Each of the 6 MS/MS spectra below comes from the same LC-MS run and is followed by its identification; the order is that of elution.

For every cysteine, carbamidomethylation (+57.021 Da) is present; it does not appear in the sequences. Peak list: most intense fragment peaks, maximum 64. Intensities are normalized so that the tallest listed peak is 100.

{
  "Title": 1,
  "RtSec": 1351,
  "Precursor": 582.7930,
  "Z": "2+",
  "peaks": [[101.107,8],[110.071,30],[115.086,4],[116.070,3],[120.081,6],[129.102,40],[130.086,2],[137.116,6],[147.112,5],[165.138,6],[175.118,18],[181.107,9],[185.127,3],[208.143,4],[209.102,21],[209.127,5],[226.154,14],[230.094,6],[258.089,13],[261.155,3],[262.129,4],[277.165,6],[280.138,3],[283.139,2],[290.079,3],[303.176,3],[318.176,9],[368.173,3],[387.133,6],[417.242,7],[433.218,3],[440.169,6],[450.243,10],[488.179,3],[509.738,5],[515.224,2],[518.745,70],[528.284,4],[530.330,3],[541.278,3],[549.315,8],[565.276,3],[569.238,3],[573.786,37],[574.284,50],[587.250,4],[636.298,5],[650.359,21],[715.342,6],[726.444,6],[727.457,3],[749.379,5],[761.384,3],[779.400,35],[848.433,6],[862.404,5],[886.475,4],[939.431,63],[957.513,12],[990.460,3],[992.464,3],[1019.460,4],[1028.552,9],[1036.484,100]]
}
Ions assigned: 175.118 (y1), 303.176 (y2), 450.243 (y3), 549.315 (y4), 650.359 (y5), 779.400 (y6), 939.431 (y7), 1036.484 (y8), 518.745 (y8^2), 226.154 (b2), 515.224 (b4), 715.342 (b6), 862.404 (b7), 990.460 (b8), 433.218 (y3-17), 761.384 (y6-18), 1019.460 (y8-17), 509.738 (y8-18^2), 208.143 (b2-18), 209.127 (b2-17), 368.173 (b3-18), 101.107 (a1), 573.786 (prec-18^2), 574.284 (prec-17^2), 230.094 (int(PC-28)), 258.089 (int(PC)), 290.079 (int(CE)), 387.133 (int(PCE)), 488.179 (int(PCET)), 587.250 (int(PCETV)), 120.081 (Imm-F)
Rank 1: KPCETVFQR [confident, 99%]
Theoretical neutral mass: 1163.5757 Da | Precursor error: -3.7 ppm | Protein's organism: Homo sapiens | Measured neutral mass: 1163.571 Da

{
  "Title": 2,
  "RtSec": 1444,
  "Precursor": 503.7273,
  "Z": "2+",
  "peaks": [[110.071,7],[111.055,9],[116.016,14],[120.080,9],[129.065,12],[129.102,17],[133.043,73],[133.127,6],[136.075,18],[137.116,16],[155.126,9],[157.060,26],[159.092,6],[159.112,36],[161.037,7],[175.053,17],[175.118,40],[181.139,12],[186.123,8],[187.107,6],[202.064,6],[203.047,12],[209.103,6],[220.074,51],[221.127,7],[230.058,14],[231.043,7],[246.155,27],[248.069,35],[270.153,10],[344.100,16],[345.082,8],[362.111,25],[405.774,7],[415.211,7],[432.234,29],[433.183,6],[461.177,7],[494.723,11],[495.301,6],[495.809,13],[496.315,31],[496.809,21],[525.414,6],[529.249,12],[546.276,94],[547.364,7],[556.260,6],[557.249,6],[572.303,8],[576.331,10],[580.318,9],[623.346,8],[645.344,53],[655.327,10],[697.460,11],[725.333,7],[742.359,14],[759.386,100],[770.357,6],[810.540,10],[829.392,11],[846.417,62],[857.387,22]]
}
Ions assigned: 175.118 (y1), 246.155 (y2), 432.234 (y3), 546.276 (y4), 645.344 (y5), 759.386 (y6), 846.417 (y7), 248.069 (b2), 362.111 (b3), 461.177 (b4), 415.211 (y3-17), 529.249 (y4-17), 742.359 (y6-17), 829.392 (y7-17), 230.058 (b2-18), 344.100 (b3-18), 345.082 (b3-17), 133.043 (a1), 220.074 (a2), 433.183 (a4), 494.723 (prec-18^2), 159.092 (Imm-W)
Rank 1: CSNVNWAR [confident, 99%]
Theoretical neutral mass: 1005.4450 Da | Precursor error: -5.0 ppm | Protein's organism: Homo sapiens | Measured neutral mass: 1005.440 Da

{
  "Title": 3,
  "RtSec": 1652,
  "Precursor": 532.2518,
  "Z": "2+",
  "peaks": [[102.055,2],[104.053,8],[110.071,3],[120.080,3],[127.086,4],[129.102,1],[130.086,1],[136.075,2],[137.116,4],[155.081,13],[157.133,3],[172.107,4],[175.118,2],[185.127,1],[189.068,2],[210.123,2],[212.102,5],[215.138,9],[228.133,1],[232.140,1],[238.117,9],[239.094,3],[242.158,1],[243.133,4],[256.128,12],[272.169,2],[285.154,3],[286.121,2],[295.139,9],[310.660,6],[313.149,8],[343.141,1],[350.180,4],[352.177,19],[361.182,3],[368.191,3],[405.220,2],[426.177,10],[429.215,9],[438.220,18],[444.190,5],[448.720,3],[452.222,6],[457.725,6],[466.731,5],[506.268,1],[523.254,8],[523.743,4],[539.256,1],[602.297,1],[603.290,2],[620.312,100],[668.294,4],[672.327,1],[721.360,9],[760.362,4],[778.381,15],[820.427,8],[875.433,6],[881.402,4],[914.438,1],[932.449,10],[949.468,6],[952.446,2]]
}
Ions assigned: 175.118 (y1), 232.140 (y2), 452.222 (y4), 523.254 (y5), 620.312 (y6), 310.660 (y6^2), 721.360 (y7), 361.182 (y7^2), 778.381 (y8), 875.433 (y9), 438.220 (y9^2), 932.449 (y10), 466.731 (y10^2), 189.068 (b2), 286.121 (b3), 343.141 (b4), 444.190 (b5), 603.290 (y6-17), 352.177 (y7-18^2), 760.362 (y8-18), 429.215 (y9-18^2), 914.438 (y10-18), 457.725 (y10-18^2), 426.177 (b5-18), 523.743 (prec-17^2), 127.086 (int(GP-28)), 155.081 (int(GP)), 212.102 (int(GPG)), 238.117 (int(PGT-18)), 256.128 (int(PGT)), 313.149 (int(GPGT)), 104.053 (Imm-M), 136.075 (Imm-Y)
Rank 1: MGPGTPAGYGR [confident, 99%]
Theoretical neutral mass: 1062.4917 Da | Precursor error: -2.5 ppm | Protein's organism: Homo sapiens | Measured neutral mass: 1062.489 Da

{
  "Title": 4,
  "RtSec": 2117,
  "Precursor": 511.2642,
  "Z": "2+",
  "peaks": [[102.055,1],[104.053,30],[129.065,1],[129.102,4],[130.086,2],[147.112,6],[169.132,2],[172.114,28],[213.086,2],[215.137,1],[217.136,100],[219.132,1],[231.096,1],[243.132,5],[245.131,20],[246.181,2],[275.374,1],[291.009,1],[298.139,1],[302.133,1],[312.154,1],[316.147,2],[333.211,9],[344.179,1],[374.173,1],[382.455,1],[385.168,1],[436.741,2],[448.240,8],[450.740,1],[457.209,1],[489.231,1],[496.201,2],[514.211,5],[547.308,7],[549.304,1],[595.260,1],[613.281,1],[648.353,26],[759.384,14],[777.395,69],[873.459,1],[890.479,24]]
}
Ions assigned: 147.112 (y1), 246.181 (y2), 333.211 (y3), 448.240 (y4), 547.308 (y5), 648.353 (y6), 777.395 (y7), 890.479 (y8), 245.131 (b2), 374.173 (b3), 129.102 (y1-18), 130.086 (y1-17), 759.384 (y7-18), 873.459 (y8-17), 436.741 (y8-18^2), 457.209 (b4-18), 217.136 (a2), 213.086 (int(ET-18)), 215.137 (int(LE-28)), 231.096 (int(ET)), 243.132 (int(LE)), 298.139 (int(TVD-18)), 302.133 (int(VDS)), 316.147 (int(TVD)), 344.179 (int(LET)), 102.055 (Imm-E), 104.053 (Imm-M)
Rank 1: MLETVDSVK [confident, 99%]
Theoretical neutral mass: 1020.5161 Da | Precursor error: -2.2 ppm | Protein's organism: Homo sapiens | Measured neutral mass: 1020.514 Da

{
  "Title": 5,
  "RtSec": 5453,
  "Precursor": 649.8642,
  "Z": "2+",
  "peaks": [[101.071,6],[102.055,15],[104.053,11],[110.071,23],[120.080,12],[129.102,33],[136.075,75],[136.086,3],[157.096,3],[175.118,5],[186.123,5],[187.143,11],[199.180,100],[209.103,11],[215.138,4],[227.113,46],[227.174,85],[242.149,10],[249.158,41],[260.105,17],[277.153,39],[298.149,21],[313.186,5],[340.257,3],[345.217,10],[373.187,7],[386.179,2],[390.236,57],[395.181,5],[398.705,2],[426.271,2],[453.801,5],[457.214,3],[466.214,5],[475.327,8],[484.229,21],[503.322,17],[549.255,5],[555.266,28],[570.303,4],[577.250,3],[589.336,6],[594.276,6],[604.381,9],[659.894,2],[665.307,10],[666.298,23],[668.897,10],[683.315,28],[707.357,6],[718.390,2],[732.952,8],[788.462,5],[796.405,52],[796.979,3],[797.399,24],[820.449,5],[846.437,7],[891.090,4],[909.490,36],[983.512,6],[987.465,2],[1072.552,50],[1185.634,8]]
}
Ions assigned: 227.113 (y2), 298.149 (y3), 484.229 (y4), 555.266 (y5), 796.405 (y7), 398.705 (y7^2), 909.490 (y8), 1072.552 (y9), 1185.634 (y10), 227.174 (b2), 390.236 (b3), 503.322 (b4), 209.103 (y2-18), 466.214 (y4-18), 666.298 (y6-17), 199.180 (a2), 475.327 (a4), 242.149 (int(IQ)), 249.158 (int(LY-28)), 277.153 (int(LY)), 313.186 (int(IQA)), 386.179 (int(QAW)), 395.181 (int(WAH)), 426.271 (int(LIQA)), 457.214 (int(QAWA)), 101.071 (Imm-Q), 110.071 (Imm-H), 136.075 (Imm-Y)
Rank 1: ILYLIQAWAHA [confident, 99%]
Theoretical neutral mass: 1297.7183 Da | Precursor error: -3.4 ppm | Protein's organism: Homo sapiens | Measured neutral mass: 1297.714 Da

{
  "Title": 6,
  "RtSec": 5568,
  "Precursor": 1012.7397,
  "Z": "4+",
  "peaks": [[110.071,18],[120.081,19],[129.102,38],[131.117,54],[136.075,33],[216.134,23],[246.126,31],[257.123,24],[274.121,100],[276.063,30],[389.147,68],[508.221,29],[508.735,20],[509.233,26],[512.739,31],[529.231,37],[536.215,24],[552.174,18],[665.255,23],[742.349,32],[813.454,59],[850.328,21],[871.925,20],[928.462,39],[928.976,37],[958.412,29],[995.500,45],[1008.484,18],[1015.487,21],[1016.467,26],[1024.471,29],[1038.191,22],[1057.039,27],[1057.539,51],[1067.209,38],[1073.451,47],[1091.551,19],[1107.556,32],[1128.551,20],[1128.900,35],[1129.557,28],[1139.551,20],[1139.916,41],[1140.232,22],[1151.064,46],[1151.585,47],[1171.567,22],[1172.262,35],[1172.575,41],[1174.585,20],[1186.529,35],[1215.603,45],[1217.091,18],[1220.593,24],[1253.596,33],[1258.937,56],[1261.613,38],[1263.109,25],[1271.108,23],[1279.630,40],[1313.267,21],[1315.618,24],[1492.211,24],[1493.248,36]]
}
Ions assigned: 257.123 (y2), 529.231 (y5), 742.349 (y8), 958.412 (y10), 1073.451 (y11), 1186.529 (y12), 871.925 (y17^2), 928.462 (y18^2), 1057.039 (y21^2), 1107.556 (y22^2), 1151.064 (y23^2), 1215.603 (y24^2), 1279.630 (y25^2), 1492.211 (y29^2), 1128.551 (y33^3), 1171.567 (y34^3), 1220.593 (y35^3), 1258.937 (y36^3), 274.121 (b2), 389.147 (b3), 536.215 (b4), 665.255 (b5), 850.328 (b7), 1271.108 (y25-17^2), 1315.618 (b24-17^2), 246.126 (a2), 508.221 (a4), 1008.484 (prec-17^4), 216.134 (int(SK)), 276.063 (int(CD)), 552.174 (int(CDFE)), 110.071 (Imm-H), 120.081 (Imm-F), 1057.539 (y21^2 M+1)
Rank 1: ICDFENASKPQSIQESTGSIIEVLSKIDSEGGVSANHT [probable, 90%]
Theoretical neutral mass: 4046.9379 Da | Precursor error: -2.0 ppm | Protein's organism: Homo sapiens | Measured neutral mass: 4046.930 Da

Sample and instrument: The biological source of the sample is Homo sapiens. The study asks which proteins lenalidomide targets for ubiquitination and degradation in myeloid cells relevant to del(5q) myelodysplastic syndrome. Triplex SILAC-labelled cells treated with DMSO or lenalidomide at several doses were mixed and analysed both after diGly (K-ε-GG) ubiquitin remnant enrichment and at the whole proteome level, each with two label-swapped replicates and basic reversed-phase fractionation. Recorded for this sample: extract: whole proteome; method: triplex SILAC (light/medium/heavy), basic reversed-phase fractionation, Q Exactive; silac mix: light lenalidomide 1 uM, medium lenalidomide 10 uM, heavy DMSO; fraction: 17. Ion dissociation was performed by HCD.